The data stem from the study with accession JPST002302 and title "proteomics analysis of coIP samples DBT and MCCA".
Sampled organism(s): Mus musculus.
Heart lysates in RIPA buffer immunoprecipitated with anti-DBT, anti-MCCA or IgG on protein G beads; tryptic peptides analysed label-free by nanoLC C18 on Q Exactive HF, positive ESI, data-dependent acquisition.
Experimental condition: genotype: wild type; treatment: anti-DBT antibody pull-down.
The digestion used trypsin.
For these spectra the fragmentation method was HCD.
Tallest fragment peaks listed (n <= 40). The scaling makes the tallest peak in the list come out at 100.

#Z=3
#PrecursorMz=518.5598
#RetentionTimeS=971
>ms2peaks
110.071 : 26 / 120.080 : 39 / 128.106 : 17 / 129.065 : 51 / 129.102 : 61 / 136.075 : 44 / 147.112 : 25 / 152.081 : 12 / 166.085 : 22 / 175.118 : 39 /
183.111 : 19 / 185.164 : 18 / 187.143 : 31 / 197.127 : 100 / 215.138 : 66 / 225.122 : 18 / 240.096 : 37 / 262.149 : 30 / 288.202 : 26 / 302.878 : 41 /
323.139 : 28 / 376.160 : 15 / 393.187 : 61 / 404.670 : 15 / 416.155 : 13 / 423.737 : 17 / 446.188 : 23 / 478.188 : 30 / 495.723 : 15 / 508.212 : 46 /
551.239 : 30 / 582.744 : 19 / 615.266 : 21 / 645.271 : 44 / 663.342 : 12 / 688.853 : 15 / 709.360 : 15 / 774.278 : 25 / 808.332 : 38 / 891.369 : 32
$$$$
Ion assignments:
  215.138 a_2
  393.187 y_2
  508.212 y_3
  136.075 Imm-Y
  645.271 y_4
  175.118 y_1
  808.332 y_5
  891.369 y_6-CH4SO
  478.188 y_6 2+
  323.139 y_4 2+
  110.071 Imm-H
  446.188 y_6-CH4SO 2+
  582.744 y_8-H2O 2+
  225.122 b_2-H2O
  404.670 y_5 2+
  376.160 y_2-NH3
  416.155 int. YHD
First choice: EIEQVM(+15.99)YHDW(+31.99)R - 90%
Mods: oxidation on M6 and dioxidation on W10
Chemical formula: C67H96N18O23S
Precursor error: -2.6 ppm
Matched intensity: 45%
Bond coverage: 6 of 10
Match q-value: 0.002
Source protein: Small ribosomal subunit protein mS34 (Mrps34, Q9JIK9)
Residues: 130-140
Stretches of unproven order: E1-V5